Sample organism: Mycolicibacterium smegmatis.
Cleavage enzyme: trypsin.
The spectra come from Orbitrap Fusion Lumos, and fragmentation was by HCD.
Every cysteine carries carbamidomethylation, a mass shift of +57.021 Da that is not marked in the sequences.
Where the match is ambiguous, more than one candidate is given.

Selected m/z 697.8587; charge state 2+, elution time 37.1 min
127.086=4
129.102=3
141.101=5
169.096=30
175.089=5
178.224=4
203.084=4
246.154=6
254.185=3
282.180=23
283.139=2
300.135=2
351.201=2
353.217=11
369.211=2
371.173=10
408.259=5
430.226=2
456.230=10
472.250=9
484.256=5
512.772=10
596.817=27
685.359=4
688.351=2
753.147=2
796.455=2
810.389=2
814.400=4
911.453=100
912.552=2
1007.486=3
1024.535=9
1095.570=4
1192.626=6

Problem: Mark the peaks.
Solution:
| m/z | ion |
|---|---|
| 246.154 | y2 |
| 472.250 | y4 |
| 685.359 | y6 |
| 814.400 | y7 |
| 911.453 | y8 |
| 456.230 | y8²⁺ |
| 1024.535 | y9 |
| 512.772 | y9²⁺ |
| 1095.570 | y10 |
| 1192.626 | y11 |
| 596.817 | y11²⁺ |
| 203.084 | b2 |
| 300.135 | b3 |
| 371.173 | b4 |
| 484.256 | b5 |
| 175.089 | a2 |
| 141.101 | PA-CO internal |
| 169.096 | PA internal |
| 282.180 | PAL internal |

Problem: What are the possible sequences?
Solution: AMPALPENVPEAR (0.99)

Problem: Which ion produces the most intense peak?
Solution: At m/z 911.453: y8, corresponding to the last 8 residues (PENVPEAR), charge 1+.

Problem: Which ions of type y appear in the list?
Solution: y2, y4, y6, y7, y8, y9, y10 and y11.